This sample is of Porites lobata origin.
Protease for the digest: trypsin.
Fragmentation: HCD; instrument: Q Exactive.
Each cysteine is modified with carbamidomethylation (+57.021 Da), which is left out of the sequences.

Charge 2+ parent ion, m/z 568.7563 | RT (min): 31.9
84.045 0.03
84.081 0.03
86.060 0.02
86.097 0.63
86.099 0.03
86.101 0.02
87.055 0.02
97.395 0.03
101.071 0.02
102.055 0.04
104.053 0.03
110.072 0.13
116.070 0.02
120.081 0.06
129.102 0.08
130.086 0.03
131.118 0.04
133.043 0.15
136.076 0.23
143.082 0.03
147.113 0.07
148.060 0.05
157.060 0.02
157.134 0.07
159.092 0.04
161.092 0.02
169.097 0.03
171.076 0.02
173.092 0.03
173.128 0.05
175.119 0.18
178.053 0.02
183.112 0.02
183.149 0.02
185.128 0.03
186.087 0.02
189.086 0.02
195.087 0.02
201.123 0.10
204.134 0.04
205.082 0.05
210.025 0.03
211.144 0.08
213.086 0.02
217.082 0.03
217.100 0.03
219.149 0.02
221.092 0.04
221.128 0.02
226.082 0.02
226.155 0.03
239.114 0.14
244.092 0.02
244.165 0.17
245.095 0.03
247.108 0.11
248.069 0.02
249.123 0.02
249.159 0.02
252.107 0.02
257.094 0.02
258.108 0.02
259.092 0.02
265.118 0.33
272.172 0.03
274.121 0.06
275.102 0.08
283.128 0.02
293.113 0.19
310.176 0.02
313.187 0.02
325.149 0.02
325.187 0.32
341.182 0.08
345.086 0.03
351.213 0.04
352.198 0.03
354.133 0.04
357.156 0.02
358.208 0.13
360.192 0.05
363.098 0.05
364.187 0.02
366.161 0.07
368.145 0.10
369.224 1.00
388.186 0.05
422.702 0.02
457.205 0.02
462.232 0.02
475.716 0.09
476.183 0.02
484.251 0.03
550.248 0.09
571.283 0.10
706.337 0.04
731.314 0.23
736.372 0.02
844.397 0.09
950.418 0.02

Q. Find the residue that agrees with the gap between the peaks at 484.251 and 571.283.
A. Gap of 87.032 observed, consistent with residue mass 87.032 for serine (S).

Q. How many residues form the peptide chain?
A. 9 residues long.

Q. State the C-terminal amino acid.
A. That is arginine (R).

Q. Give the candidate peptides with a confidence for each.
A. EYICSDPPR
ID confidence: 0.99
Alternatives: none in contention

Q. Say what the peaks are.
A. y1 = 175.12 | y2 = 272.17 | y3 = 369.22 | y4 = 484.25 | y5 = 571.28 | y6 = 731.31 | y6²⁺ = 366.16 | y7 = 844.40 | y7²⁺ = 422.70 | b2 = 293.11 | y3-H2O = 351.21 | y3-NH3 = 352.20 | y6-H2O²⁺ = 357.16 | b2-H2O = 275.10 | b3-H2O = 388.19 | a1 = 102.06 | a2 = 265.12 | internal DP = 213.09 | internal CS = 248.07 | internal IC = 274.12 | internal CSD-H2O = 345.09 | internal CSD = 363.10 | internal ICSD = 476.18 | imm E-H2O = 84.05 | imm L/I = 86.10 | imm C(cam) = 133.04 | imm Y = 136.08

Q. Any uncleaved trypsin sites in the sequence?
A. It has none.

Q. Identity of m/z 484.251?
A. The signal at m/z 484.251 is annotated y4: the last 4 residues (DPPR), charge 1+.